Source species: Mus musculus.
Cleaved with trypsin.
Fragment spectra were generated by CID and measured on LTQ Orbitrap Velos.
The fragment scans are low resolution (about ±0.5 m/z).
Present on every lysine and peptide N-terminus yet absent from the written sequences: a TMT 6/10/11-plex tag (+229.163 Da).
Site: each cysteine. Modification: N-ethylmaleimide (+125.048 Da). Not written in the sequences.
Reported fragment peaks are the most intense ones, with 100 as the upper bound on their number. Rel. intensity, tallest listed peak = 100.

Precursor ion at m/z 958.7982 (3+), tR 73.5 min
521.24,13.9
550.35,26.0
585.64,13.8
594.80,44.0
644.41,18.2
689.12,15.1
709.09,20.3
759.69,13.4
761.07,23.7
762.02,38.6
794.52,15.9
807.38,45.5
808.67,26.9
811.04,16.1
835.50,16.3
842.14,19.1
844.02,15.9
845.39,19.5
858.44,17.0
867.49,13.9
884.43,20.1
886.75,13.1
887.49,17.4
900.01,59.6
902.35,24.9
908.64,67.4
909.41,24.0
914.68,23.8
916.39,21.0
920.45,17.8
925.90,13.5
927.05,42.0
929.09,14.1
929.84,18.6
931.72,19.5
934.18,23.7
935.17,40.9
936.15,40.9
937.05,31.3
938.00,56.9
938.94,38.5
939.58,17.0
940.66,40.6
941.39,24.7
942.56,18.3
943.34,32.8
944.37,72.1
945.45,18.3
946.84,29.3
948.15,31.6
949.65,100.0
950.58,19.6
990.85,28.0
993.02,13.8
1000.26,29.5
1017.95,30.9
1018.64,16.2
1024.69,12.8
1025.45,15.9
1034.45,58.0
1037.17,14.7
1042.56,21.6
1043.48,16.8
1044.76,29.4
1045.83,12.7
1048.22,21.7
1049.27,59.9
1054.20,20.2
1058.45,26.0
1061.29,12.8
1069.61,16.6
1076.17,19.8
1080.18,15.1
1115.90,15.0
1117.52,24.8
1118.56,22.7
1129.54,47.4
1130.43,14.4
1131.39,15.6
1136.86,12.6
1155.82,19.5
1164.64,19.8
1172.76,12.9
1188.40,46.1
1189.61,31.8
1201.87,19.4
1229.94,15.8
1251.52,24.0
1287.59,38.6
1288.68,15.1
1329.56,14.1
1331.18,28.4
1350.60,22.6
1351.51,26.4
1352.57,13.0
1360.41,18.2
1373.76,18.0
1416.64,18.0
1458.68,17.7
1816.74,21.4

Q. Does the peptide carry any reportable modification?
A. No, none.

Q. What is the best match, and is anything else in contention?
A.
- EGAMACTVAVEESIANHYNNQIR [confident, 99%]

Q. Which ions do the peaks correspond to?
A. 644.41 -> y(5) or b(10)^2, 794.52 -> y(13)^2, 807.38 -> y(6), 844.02 -> y(14)^2, 900.01 -> b(15)-18^2, 908.64 -> b(15)^2, 929.09 -> y(16)^2, 944.37 -> y(7), 945.45 -> y(7) 13C, 1025.45 -> b(17)-18^2, 1034.45 -> b(17)^2, 1058.45 -> y(8), 1115.90 -> b(18)^2, 1117.52 -> b(8), 1129.54 -> y(9), 1130.43 -> y(9) 13C, 1188.40 -> b(9), 1229.94 -> y(21)^2 or b(20)^2, 1287.59 -> b(10), 1288.68 -> b(10) 13C, 1329.56 -> y(11), 1350.60 -> b(22)^2, 1416.64 -> b(11), 1458.68 -> y(12), 1816.74 -> b(15)